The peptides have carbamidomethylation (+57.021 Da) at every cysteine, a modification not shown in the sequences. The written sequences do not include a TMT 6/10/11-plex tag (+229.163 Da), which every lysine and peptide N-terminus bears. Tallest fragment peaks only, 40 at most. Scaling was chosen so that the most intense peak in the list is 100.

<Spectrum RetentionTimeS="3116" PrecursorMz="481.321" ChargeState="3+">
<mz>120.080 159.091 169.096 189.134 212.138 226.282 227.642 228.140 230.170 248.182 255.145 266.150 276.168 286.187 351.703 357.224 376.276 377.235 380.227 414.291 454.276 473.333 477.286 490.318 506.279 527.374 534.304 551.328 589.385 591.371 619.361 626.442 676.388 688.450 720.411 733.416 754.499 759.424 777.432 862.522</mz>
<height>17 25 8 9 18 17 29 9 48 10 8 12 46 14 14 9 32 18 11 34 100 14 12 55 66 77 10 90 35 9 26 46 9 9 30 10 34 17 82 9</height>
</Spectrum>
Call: ALLVQVVNK
Assignment confidence: 0.99
Mods: only the fixed ones | Molecular formula: C61[13C]8H122N14[15N]2O16 | Matched intensity: 33% | Protein match: CCAAT/enhancer-binding protein zeta (CEBPZ, Q03701) | Taxon: Homo sapiens | Neutral mass: 1440.941 Da | Stretches of unproven order: A1-L2
Fragment annotation: 527.374 is b3, 490.318 is y2, 230.170 is intact tag, 626.442 is b4, 589.385 is y3, 414.291 is b2, 754.499 is b5, 376.276 is y1, 688.450 is y4

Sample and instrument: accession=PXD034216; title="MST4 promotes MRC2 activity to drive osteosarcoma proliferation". The sample originates from Homo sapiens. Recorded for this sample: strain: SaOS-2; material: osteosarcoma cells; tmt mix: MST4 overexpression and empty vector control, three replicates each. Proteolysis: trypsin. MS instrument: Orbitrap Fusion | fragmentation: HCD.